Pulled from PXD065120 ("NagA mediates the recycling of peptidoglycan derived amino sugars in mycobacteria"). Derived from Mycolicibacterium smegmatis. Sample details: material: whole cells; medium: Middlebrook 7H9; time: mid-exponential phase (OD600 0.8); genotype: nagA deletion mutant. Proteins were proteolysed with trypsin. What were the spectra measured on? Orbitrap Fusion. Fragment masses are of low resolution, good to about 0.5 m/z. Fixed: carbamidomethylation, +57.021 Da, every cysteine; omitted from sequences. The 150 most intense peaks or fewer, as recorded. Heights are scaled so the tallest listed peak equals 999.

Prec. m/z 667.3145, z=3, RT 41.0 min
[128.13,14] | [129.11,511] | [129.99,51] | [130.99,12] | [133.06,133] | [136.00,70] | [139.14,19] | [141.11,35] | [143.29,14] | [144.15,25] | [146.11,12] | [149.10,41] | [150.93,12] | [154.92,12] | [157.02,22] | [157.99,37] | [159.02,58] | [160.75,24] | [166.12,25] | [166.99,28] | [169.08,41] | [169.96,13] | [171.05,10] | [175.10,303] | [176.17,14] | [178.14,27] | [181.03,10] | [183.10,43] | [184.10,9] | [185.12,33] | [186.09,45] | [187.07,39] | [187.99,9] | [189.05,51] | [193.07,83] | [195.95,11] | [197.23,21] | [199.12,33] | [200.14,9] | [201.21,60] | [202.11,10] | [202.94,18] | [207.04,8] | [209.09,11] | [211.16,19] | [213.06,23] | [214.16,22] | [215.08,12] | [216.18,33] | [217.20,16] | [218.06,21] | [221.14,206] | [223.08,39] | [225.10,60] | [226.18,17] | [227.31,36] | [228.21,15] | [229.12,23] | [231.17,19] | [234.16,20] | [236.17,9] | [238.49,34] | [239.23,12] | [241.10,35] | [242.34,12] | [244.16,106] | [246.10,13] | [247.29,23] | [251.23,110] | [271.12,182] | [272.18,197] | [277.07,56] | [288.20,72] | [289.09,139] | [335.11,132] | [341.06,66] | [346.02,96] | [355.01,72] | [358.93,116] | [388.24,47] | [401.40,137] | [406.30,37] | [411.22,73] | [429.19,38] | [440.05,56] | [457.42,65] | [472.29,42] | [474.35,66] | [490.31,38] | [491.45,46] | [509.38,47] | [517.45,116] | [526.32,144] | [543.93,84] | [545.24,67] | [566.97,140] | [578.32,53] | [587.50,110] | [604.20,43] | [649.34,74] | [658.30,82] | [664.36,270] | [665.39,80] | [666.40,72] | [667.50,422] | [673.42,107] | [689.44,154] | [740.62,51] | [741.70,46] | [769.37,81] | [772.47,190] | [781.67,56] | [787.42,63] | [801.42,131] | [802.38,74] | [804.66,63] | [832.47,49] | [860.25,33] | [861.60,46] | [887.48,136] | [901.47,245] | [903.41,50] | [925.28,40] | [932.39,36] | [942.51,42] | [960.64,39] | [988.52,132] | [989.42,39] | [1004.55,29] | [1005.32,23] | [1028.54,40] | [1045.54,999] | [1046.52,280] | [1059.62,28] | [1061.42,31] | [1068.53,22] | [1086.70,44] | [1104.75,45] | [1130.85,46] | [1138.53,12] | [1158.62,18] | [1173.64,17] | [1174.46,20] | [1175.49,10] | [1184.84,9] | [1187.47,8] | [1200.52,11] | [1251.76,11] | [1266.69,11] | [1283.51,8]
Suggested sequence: MGLHSQDTSELHFENVR
Assignment confidence: 98%
Alternative assignments: nothing close
Mods: none
Elemental formula: C84H130N26O29S
Calculated monoisotopic mass: 1998.9218 Da
Error: -0.1 ppm
From protein: Acyl-[acyl-carrier-protein] dehydrogenase MbtN (MSMEI_5062, I7GDP0)
Location: 203-219
Species: Mycolicibacterium smegmatis
Neutral mass: 1998.922 Da
Order taken from the database: M1-G2, H4-S5, Q6-D7, T8-E10, N15-V16
Peak annotations:
175.10,y1
189.05,b2
388.24,y3
401.40,y6^2
517.45,y4
526.32,b5
543.93,b10^2
566.97,y14^3
664.36,y5
665.39,y5 isotope
769.37,b7
772.47,y13-18^2
801.42,y6
802.38,y6 isotope